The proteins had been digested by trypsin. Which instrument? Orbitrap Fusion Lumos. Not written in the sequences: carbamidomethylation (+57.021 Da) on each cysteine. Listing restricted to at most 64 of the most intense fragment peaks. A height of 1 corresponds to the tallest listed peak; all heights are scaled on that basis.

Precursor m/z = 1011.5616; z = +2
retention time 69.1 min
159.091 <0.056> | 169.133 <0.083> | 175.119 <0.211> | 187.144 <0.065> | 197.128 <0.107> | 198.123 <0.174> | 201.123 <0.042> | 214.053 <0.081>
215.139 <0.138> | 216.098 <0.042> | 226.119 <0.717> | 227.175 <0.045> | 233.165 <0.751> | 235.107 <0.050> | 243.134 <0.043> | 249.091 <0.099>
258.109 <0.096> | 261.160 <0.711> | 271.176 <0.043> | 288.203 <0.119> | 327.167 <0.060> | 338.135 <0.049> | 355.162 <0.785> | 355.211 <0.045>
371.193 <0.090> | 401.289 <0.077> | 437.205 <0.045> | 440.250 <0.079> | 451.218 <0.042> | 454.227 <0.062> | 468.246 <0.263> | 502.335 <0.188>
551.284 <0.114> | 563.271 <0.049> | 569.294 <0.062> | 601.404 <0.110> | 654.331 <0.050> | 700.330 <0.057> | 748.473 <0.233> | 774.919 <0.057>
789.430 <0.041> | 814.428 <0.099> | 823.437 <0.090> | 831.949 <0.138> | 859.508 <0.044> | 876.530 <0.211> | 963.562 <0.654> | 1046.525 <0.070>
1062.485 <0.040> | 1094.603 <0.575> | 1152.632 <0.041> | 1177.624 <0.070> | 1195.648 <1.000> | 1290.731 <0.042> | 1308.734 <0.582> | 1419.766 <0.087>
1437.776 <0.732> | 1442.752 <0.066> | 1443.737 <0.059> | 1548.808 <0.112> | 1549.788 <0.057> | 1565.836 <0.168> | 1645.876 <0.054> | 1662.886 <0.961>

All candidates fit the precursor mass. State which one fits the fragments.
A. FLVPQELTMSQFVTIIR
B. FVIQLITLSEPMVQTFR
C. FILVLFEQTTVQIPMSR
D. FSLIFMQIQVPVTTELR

A.

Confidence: confident
Assigned peaks: y10+ = 1195.648, y14+ = 1662.886, internal PQE = 355.162, a2+ = 233.165, y12+ = 1437.776, internal PQ = 226.119, b2+ = 261.160, y8+ = 963.562, y11+ = 1308.734, y9+ = 1094.603, internal PQEL = 468.246, y6+ = 748.473, y7+ = 876.530, y1+ = 175.119, y4+ = 502.335, internal PQ-CO = 198.123, y13+ = 1565.836, y14++ = 831.949, internal LT = 215.139, y2+ = 288.203, y13-NH3+ = 1548.808, y5+ = 601.404, internal VP = 197.128, internal QE = 258.109, internal QEL = 371.193, y14-NH3++ = 823.437, y12-H2O+ = 1419.766, internal VP-CO = 169.133, y3+ = 401.289, internal LT-CO = 187.144, internal PQELT = 569.294, internal VPQE = 454.227, internal PQELTM = 700.330, y14-NH3+ = 1645.876, internal II = 227.175, y7-NH3+ = 859.508, internal EL = 243.134, y2-NH3+ = 271.176, y11-H2O+ = 1290.731, internal VT = 201.123, internal SQ = 216.098